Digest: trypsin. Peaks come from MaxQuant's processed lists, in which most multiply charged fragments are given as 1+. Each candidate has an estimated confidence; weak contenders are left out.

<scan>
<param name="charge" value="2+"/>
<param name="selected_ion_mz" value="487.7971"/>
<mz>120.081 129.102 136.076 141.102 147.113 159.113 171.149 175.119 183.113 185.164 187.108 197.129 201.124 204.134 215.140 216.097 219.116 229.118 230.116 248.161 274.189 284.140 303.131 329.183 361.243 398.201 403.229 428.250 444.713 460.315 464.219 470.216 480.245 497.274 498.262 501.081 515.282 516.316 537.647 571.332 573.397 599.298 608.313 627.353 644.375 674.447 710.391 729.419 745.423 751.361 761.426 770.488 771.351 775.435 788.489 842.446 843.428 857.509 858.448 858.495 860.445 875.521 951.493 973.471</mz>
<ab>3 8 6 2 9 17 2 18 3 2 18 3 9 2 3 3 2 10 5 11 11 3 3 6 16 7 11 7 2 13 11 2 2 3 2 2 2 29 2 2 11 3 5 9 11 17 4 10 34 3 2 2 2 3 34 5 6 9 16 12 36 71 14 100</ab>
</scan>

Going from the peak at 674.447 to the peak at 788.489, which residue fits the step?
The difference is 114.042, which corresponds to asparagine (N), residue mass 114.043.

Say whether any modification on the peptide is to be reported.
No, there is none to report.

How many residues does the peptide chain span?
Residues: 9.

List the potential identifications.
VSNTLVLTK - 0.99

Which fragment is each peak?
{"129.10": "y(1)-H2O", "147.11": "y(1)", "159.11": "a(2)", "187.11": "b(2)", "248.16": "y(2)", "303.13": "internal SNT", "329.18": "internal NTL", "361.24": "y(3)", "428.25": "internal NTLV", "460.32": "y(4)", "497.27": "b(5)-H2O", "498.26": "b(5)-NH3", "515.28": "b(5)", "573.40": "y(5)", "674.45": "y(6)", "788.49": "y(7)", "857.51": "y(8)-H2O", "858.50": "y(8)-NH3", "875.52": "y(8)"}

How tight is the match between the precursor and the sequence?
The error is -1.2 ppm, given a calculated m/z of 487.7977.

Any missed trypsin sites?
No missed sites.